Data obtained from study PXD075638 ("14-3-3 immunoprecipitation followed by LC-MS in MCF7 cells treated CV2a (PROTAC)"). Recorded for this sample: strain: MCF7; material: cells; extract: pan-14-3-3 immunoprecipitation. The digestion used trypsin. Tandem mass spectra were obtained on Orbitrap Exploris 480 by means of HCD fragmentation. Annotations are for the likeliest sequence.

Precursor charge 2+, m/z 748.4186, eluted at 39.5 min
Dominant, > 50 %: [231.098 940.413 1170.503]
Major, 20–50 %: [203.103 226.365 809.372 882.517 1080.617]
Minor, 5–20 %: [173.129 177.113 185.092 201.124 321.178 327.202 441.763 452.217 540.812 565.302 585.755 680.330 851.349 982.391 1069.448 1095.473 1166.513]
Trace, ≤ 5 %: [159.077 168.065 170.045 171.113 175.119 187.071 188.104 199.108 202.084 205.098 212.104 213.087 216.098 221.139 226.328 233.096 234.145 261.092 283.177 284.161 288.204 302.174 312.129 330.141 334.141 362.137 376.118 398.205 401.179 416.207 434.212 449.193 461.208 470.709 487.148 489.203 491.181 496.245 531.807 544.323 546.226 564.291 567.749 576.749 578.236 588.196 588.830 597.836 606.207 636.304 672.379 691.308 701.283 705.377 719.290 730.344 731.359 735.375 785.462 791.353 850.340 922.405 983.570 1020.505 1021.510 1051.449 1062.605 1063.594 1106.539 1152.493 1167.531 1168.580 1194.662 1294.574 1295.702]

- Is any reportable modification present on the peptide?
  Modifications to report: none.

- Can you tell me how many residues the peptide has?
  13 amino acid residues.

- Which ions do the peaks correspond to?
  175.119 y(1) +R | 288.204 y(2) +L | 544.323 y(4) +QQ | 672.379 y(5) +Q | 785.462 y(6) +I | 882.517 y(7) +P | 441.763 y(7)++ | 983.570 y(8) +T | 1080.617 y(9) +P | 540.812 y(9)++ | 1194.662 y(10) +N | 597.836 y(10)++ | 1295.702 y(11) +T | 201.124 b(2) +SL | 302.174 b(3) +T | 1062.605 y(9)-H2O | 1063.594 y(9)-NH3 | 531.807 y(9)-H2O++ | 588.830 y(10)-H2O++ | 284.161 b(3)-H2O | 398.205 b(4)-H2O | 496.245 b(5)-NH3 | 173.129 a(2)

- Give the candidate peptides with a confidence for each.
  1) SLTNPTPIQQQLR (confident)